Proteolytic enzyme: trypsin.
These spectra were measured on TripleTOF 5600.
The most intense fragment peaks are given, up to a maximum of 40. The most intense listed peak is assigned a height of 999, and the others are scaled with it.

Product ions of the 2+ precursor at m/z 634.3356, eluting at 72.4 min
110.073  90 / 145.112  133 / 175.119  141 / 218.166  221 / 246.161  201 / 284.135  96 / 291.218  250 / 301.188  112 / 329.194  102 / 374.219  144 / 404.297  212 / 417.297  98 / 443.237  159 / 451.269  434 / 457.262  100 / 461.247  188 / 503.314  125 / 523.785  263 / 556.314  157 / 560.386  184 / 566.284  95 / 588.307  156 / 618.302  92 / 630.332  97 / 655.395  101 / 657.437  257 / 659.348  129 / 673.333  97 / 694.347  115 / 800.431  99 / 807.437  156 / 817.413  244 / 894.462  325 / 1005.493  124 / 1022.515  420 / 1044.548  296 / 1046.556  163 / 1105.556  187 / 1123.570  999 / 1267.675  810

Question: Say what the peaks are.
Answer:
y1 +R	175.119
y3 +YL	451.269
y4 +D	566.284
y5 +Q	694.347
y6 +L	807.437
y7 +S	894.462
y8 +Q	1022.515
b1 +[+144.1021]-T	246.161
b2 +Q	374.219
b3 +S	461.247
b6 +LQD	817.413
y8-NH3	1005.493
b3-H2O	443.237
b4-H2O	556.314
a1	218.166
precursor	1267.675

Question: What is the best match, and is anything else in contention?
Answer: [+144.1021]-TQSLQDYLR - secure, 99%

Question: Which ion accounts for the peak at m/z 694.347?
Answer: The ion observed at m/z 694.347 is y5. It represents the last 5 residues (QDYLR), charge 1+.

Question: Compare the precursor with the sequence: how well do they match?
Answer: The m/z should be 634.3418 in theory, so the error is -9.7 ppm.

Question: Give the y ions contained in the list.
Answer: y1, y3, y4, y5, y6, y7 and y8.